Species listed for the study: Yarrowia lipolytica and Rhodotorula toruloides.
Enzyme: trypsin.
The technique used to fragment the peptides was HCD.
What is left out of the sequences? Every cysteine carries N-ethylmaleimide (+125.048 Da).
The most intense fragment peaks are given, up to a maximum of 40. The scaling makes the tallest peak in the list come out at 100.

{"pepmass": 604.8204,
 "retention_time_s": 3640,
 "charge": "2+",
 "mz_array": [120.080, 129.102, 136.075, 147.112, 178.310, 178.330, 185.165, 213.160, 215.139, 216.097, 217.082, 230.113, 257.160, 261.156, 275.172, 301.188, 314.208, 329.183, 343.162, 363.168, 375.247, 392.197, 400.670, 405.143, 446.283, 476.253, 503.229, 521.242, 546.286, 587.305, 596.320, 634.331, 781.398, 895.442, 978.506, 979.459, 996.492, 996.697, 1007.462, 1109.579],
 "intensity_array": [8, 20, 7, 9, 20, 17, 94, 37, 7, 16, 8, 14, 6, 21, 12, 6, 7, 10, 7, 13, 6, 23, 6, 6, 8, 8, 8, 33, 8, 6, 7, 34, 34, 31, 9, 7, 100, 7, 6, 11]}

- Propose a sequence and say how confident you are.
  VLTNFIEMNK (0.95) or VITNFIEMNK (0.05)
The sequence fits with Ile and with Leu.

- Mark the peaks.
    147.112 y1
  261.156 y2
  392.197 y3
  521.242 y4
  634.331 y5
  781.398 y6
  895.442 y7
  996.492 y8
  1109.579 y9
  213.160 b2
  314.208 b3
  129.102 y1-H2O
  503.229 y4-H2O
  979.459 y8-NH3
  546.286 y9-H2O^2+
  185.165 a2
  596.320 parent-NH3^2+
  215.139 LT internal
  216.097 TN internal
  329.183 LTN internal
  363.168 TNF internal
  476.253 LTNF internal
  120.080 imm F